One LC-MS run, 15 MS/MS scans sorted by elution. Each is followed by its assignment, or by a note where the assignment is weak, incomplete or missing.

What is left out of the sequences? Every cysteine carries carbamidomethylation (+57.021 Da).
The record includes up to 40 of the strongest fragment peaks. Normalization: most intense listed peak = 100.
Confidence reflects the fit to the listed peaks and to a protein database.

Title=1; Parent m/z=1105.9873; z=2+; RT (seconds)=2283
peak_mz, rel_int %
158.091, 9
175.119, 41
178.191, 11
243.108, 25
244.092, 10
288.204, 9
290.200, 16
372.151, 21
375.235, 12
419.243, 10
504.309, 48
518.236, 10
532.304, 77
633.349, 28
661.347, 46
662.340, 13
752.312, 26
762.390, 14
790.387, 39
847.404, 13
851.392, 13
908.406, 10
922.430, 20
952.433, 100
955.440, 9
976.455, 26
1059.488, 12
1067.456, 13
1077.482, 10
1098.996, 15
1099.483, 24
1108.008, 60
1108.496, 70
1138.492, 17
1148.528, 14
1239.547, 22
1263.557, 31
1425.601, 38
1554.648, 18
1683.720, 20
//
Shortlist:
- AGNEK[+14.0157]E[+14.0157]EGETADTVGCCSLR - 60%
- AGNE[+14.0157]K[+14.0157]EEGETADTVGCCSLR - 30%
The site of the modification is ambiguous.
Source protein: DNA topoisomerase 1 (Top1, Q04750) | Precursor neutral mass: 2209.960 Da
Identified fragments (best match): y8 952.433, y1 175.119, y13 1425.601, y6 752.312, b3 243.108, y11 1239.547, b4 372.151, y14 1554.648, y10 1138.492, y9 1067.456, y7 851.392, y3 375.235, y4-NH3 518.236, y2 288.204, y1-NH3 158.091

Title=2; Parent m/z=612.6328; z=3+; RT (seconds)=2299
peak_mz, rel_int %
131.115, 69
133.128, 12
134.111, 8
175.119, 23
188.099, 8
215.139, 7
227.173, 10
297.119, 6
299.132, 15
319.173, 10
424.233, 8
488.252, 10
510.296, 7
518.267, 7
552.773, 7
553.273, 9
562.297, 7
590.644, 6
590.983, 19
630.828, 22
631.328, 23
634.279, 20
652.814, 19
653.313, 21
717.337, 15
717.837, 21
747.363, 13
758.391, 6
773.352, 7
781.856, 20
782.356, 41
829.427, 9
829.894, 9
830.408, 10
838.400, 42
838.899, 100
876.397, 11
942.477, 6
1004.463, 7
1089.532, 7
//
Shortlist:
- [+32.0564]-QLEEAEEEATRANASR - 90%
Theoretical neutral mass: 1834.8959 Da | Intensity explained: 33% | Source protein: Myosin-10 (Myh10, Q61879) | Precursor neutral mass: 1834.877 Da
Identified fragments: y15^2 838.400, y1 175.119, y12^2 iso1 653.313, y13^2 iso1 717.837, y14^2 781.856, y12^2 652.814, y13^2 717.337, a1 133.128, y9^2 488.252, y8-NH3 829.427, y10^2 iso1 553.273, y10^2 552.773, y5 518.267, y7-NH3 758.391

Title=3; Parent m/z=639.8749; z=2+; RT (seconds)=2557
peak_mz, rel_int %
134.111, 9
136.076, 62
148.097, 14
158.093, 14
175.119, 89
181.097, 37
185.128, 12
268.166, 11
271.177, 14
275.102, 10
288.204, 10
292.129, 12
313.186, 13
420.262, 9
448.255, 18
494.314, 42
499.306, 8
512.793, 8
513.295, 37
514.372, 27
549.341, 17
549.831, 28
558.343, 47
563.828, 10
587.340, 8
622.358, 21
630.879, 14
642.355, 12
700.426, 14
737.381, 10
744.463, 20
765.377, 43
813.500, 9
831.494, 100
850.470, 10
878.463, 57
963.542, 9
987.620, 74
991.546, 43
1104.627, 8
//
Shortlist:
- YQK[+28.0313]STELLIR - 90%
Theoretical neutral mass: 1277.7343 Da | Intensity explained: 76% | Precursor neutral mass: 1277.735 Da
Identified fragments: y7 831.494, y1 175.119, y8 987.620, Imm-Y 136.076, b7 878.463, y9^2 558.343, b6 765.377, b8 991.546, y8^2 494.314, y9-NH3^2 549.831, y4 514.372, y6 744.463, b3 448.255, y9-H2O^2 549.341, y2-NH3 271.177, y1-NH3 158.093, b2 292.129, a6 737.381, b2-NH3 275.102, y2 288.204, a7 850.470, a3 420.262, b9 1104.627

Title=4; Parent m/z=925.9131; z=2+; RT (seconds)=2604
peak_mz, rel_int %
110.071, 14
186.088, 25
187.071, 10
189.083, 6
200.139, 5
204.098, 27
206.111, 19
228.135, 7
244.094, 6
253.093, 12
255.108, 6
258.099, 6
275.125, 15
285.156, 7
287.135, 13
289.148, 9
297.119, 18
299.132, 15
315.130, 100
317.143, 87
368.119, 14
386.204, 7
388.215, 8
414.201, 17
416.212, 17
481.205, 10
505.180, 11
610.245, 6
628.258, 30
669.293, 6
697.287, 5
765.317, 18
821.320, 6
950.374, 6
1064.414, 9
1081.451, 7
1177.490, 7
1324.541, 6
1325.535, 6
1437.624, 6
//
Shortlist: no confident match
Precursor neutral mass: 1849.812 Da

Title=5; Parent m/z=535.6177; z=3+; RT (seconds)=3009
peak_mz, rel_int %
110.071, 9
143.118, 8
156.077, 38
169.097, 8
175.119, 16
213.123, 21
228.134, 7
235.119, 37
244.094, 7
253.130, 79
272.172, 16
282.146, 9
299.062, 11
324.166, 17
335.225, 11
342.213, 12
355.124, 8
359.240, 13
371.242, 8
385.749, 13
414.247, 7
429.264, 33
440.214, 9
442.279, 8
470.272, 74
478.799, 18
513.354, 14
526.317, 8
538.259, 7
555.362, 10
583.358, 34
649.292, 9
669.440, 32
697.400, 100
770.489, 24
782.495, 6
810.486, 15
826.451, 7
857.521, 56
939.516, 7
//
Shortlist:
- K[+28.0313]NAQLNIEQDVAPH - 85%
Theoretical neutral mass: 1603.8318 Da | Intensity explained: 58% | Source protein: Nicotinamide phosphoribosyltransferase (Nampt, Q99KQ4) | Precursor neutral mass: 1603.831 Da
Identified fragments: b6 697.400, y2 253.130, b4 470.272, y1 156.077, y2-H2O 235.119, b5 583.358, y3 324.166, b7 810.486, b3 342.213, a5 555.362, y6-NH3 649.292, Imm-H 110.071, a4 442.279, internal AP 169.097, internal LN 228.134, y5 538.259, internal QD 244.094, b8 939.516

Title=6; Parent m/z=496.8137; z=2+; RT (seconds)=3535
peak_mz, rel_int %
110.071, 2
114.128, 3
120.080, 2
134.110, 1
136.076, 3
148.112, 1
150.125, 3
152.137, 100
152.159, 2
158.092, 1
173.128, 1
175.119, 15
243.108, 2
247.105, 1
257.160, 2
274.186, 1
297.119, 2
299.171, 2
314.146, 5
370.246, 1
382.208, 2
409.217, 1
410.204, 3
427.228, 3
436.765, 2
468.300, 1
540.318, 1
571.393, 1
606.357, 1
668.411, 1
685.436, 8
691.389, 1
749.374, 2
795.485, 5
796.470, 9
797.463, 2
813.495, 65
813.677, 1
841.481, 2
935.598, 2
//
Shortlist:
- [+32.0564]-FQNALLVR - 35%
- [+32.0564]-FQNALIVR - 35%
- [+32.0564]-FQNAILVR - 20%
The sequence fits with Ile and with Leu.
Precursor neutral mass: 991.613 Da
Identified fragments (best match): a1 152.137, y7 813.495, y1 175.119, y7-NH3 796.470, y6 685.436, internal QNA 314.146, internal QNAL 427.228, Imm-F 120.080, internal NAL 299.171, internal QN 243.108, y2-NH3 257.160, y3-NH3 370.246, y5 571.393, y6-NH3 668.411, b5 606.357, y2 274.186, y1-NH3 158.092

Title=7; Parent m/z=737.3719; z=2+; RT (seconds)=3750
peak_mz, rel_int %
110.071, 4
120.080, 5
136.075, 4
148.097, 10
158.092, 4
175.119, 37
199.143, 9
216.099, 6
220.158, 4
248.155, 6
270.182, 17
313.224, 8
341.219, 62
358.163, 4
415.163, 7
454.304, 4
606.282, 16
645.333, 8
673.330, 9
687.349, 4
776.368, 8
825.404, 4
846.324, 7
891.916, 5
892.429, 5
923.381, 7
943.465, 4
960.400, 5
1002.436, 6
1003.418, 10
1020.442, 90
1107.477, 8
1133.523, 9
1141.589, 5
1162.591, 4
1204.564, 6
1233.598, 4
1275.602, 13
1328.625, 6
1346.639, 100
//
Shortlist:
- [+28.0313]-VAAALPGMESTQDR - 90%
Theoretical neutral mass: 1472.7293 Da | Intensity explained: 76% | Source protein: Ras-related protein Rab-6A (Rab6a, P35279) | Precursor neutral mass: 1472.729 Da
Identified fragments: y13 1346.639, y9 1020.442, b4 341.219, y1 175.119, b3 270.182, y5 606.282, y12 1275.602, y9-NH3 1003.418, y10 1133.523, b2 199.143, a4 313.224, internal PGME 415.163, y13-H2O 1328.625, y11 1204.564, y9-H2O 1002.436, y1-NH3 158.092, b5 454.304

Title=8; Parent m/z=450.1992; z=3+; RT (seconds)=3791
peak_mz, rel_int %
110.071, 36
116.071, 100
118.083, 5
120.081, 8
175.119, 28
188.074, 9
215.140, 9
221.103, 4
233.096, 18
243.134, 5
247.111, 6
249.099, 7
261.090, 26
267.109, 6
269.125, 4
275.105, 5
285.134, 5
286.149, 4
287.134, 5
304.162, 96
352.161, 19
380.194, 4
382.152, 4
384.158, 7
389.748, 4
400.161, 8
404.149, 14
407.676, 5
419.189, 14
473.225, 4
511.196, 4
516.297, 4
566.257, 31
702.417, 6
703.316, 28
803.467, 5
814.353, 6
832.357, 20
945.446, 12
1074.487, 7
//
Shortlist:
- [+28.0313]-DMELEHFDER - 90%
Theoretical neutral mass: 1347.5765 Da | Intensity explained: 90% | Source protein: Serine/threonine-protein kinase DCLK1 (Dclk1, Q9JLM8) | Precursor neutral mass: 1347.576 Da
Identified fragments: a1 116.071, y2 304.162, Imm-H 110.071, y4 566.257, y5 703.316, y1 175.119, internal ME 261.090, y6 832.357, y5^2 352.161, internal ME-CO 233.096, b3 404.149, y3 419.189, y7 945.446, internal EL-CO 215.140, internal HFD 400.161, Imm-F 120.081, internal EH-H2O 249.099, y8 1074.487, y6-H2O 814.353, a2 247.111, internal EH 267.109, b2 275.105, y6-H2O^2 407.676, internal HF 285.134, internal EL 243.134, y2-NH3 287.134, y7^2 473.225, internal LEH 380.194, y2-H2O 286.149

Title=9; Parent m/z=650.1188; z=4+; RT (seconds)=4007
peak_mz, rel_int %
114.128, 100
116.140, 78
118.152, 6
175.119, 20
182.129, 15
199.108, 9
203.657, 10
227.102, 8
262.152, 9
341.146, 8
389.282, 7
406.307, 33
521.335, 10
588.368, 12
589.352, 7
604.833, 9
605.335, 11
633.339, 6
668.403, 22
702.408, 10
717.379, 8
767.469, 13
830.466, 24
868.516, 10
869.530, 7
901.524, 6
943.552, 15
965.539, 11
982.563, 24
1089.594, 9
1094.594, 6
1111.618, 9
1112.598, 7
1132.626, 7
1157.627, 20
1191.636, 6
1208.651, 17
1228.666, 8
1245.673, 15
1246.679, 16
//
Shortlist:
- [+32.0564]-LIGDAAK[+32.0564]NQVAMNPQNTVFDAK[+32.0564]R - 40%
Precursor neutral mass: 2596.446 Da
Identified fragments: y3 406.307, y8 982.563, y5 668.403, y1 175.119, y6 767.469, b18^2 965.539, y3^2 203.657, y7 868.516, y4 521.335, y3-NH3 389.282, a1 118.152

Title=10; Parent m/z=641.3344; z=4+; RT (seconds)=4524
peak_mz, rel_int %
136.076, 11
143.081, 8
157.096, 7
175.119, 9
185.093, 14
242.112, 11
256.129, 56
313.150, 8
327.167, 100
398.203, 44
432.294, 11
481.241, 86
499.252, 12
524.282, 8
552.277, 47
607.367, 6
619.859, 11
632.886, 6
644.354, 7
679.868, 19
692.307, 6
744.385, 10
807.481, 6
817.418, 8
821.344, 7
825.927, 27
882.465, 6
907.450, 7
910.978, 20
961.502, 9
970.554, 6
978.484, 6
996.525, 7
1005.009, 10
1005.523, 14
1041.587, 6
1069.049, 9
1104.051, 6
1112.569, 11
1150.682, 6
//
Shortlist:
- AAVPSGASTGIYEALELRDNDK[+28.0313]TR - 85%
Theoretical neutral mass: 2561.3085 Da | Intensity explained: 30% | Precursor neutral mass: 2561.308 Da
Identified fragments: y13^2 825.927, y15^2 910.978, y11^2 679.868, y3 432.294, y20^2 1112.569, internal PSG 242.112, Imm-Y 136.076, y17^2 1005.009, y12^2 744.385, y1 175.119, y16^2 961.502, y19^2 1069.049, y13-NH3^2 817.418, internal PSGA 313.150, b2 143.081, y10^2 644.354, y14^2 882.465, y20-NH3^2 1104.051

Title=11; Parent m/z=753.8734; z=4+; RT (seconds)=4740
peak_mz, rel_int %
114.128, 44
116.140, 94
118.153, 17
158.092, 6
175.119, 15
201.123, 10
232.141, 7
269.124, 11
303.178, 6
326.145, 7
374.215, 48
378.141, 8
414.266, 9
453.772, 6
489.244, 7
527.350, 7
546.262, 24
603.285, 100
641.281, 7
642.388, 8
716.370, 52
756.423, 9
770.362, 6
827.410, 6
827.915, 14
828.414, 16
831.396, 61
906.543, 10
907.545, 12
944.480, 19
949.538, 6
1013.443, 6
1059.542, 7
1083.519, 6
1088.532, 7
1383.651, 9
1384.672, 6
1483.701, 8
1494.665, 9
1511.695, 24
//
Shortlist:
- [+32.0564]-LQAALDNEAGGRPAMEPGNGSLDLGGDAAGR - 40%
Precursor neutral mass: 3011.464 Da
Identified fragments: y7 603.285, y9 831.396, y8 716.370, y4 374.215, y6 546.262, y10 944.480, a1 118.153, y1 175.119, internal PGN 269.124, internal SL 201.123, y5 489.244, internal PGNG 326.145, y12 1088.532, y2 232.141, y1-NH3 158.092, y3 303.178

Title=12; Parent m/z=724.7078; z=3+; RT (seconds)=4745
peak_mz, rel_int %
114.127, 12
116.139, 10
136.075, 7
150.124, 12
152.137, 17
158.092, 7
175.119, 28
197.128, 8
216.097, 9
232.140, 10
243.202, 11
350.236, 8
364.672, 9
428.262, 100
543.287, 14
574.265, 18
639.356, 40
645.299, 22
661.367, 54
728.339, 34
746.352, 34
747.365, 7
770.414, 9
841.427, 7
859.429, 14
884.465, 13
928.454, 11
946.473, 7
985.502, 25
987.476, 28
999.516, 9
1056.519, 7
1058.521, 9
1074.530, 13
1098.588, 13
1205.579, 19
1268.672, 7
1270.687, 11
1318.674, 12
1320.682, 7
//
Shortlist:
- K[+28.0313]ACADATLSQITNNIDPVGR - 80%
Precursor neutral mass: 2171.102 Da
Identified fragments: y4 428.262, y6-NH3 639.356, b7 746.352, b7-H2O 728.339, y1 175.119, y9 985.502, b6 645.299, b5 574.265, y5 543.287, b8 859.429, b10 1074.530, y8 884.465, y10 1098.588, b9-H2O 928.454, y2 232.140, b7-H2O^2 364.672, y7 770.414, internal SQ 216.097, b19^2 999.516, internal PV 197.128, b8-H2O 841.427, b10-H2O 1056.519, b9 946.473, y1-NH3 158.092

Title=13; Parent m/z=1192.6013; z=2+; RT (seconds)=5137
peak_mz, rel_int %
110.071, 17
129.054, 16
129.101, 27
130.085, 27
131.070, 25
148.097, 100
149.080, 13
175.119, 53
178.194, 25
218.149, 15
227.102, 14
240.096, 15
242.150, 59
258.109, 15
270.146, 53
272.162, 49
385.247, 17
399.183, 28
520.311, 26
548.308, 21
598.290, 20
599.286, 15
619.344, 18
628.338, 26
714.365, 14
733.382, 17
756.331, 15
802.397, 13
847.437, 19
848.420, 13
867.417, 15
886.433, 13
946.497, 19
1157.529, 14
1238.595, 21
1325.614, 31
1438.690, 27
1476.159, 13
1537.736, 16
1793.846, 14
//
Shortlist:
- [+28.0313]-KDLYANNVLSGGTTMYPGIADR - 80%
- K[+28.0313]DLYANNVLSGGTTMYPGIADR - 5%
The site of the modification is ambiguous.
Precursor neutral mass: 2383.188 Da
Identified fragments (best match): internal GIA 242.150, y1 175.119, b2 272.162, y13 1325.614, y14 1438.690, y6 628.338, a4 520.311, y12 1238.595, b4 548.308, b8 946.497, b7 847.437, b5 619.344, b6 733.382, b3 385.247

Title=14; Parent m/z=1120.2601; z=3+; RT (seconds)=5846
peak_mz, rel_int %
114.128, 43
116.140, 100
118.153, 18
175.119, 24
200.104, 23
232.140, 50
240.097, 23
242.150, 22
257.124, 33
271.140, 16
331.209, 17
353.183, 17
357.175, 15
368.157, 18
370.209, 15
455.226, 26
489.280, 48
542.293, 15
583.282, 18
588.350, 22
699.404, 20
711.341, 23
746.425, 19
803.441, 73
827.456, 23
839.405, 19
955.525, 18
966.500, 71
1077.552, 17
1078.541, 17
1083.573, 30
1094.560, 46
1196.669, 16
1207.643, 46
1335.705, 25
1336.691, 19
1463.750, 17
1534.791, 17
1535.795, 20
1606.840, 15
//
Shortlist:
- [+32.0564]-ITPTQQQQQIQLDAQAAQQLQYGGTVGTVGR - 40%
Precursor neutral mass: 3357.758 Da
Identified fragments: y9 803.441, y10 966.500, y2 232.140, y5 489.280, y11 1094.560, y12 1207.643, internal QQ 257.124, internal PTQQ 455.226, y13 1335.705, y1 175.119, internal AQ 200.104, internal PTQQQQ 711.341, y6 588.350, internal QI 242.150, y15 iso1 1535.795, internal PTQQQ 583.282, a1 118.153, y15 1534.791, y3 331.209, y14 1463.750, internal AQA 271.140, internal QLD 357.175, internal QQI 370.209

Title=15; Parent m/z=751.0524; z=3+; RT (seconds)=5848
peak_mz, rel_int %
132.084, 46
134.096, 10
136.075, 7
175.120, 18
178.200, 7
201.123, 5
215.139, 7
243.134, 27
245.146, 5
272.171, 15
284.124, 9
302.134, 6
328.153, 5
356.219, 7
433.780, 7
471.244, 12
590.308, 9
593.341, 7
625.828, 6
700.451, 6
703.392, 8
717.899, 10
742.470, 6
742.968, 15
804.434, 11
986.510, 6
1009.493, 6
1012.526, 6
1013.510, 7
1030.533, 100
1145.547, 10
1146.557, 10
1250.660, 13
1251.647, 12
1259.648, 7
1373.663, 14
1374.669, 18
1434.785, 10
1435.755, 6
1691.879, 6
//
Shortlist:
- [+28.0313]-MATEVAADALGEEWK[+28.0313]GYVVR - 40%
Precursor neutral mass: 2250.135 Da
Identified fragments: a1 132.084, y1 175.120, y10 1250.660, y12^2 717.899, y12 1434.785, internal ATE-H2O 284.124, y5 593.341, Imm-Y 136.075, y15 1691.879, y10^2 625.828, internal ATE 302.134

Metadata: Taxon: Mus musculus. Sample details: strain: C57BL/6; material: primary cortical neurons (embryonic, 7 days in vitro); medium: neurobasal medium with B27; extract: N-terminal peptide enrichment (TAILS); fraction: fraction 1. The proteins underwent trypsin digestion. Precursors were fragmented using HCD; instrument: LTQ Orbitrap.